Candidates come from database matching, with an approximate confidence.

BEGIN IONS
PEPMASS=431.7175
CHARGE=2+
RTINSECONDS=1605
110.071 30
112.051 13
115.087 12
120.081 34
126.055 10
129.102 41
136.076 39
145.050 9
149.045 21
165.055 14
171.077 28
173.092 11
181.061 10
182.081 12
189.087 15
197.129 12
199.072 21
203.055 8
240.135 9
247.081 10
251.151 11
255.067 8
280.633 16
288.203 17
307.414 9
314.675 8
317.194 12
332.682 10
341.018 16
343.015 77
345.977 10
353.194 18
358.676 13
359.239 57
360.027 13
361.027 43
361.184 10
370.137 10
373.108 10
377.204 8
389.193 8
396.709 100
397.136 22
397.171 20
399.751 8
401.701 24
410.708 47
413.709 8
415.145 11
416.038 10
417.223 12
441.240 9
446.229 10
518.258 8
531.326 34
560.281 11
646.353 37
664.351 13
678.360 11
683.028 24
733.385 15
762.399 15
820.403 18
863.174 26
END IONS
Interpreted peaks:
288.20 → y2
359.24 → y3
531.33 → y5
646.35 → y6
733.39 → y7
314.68 → y6-H2O++
199.07 → b2-H2O
415.15 → b4-H2O
189.09 → a2
Best match: ESDTAARL
Conf.: 99%
PTMs: none | Calculated monoisotopic mass: 861.4192 Da | Bonds covered: 5 of 7 | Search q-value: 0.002 | Protein match: Rho-associated protein kinase 2 (ROCK2, O75116) | Location: 574-581 | Species: Homo sapiens | Observed mass: 861.420 Da | Order not fixed by the main ion series: T4-A5, R7-L8

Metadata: In terms of species, the sample is from Homo sapiens. The sample: material: primary tumor tissue (colon); clinical group: colorectal adenocarcinoma; extract: HLA class I peptides (W6/32 immunoprecipitation). The peptides were measured without protease digestion. Spectrometer: Orbitrap Ascend.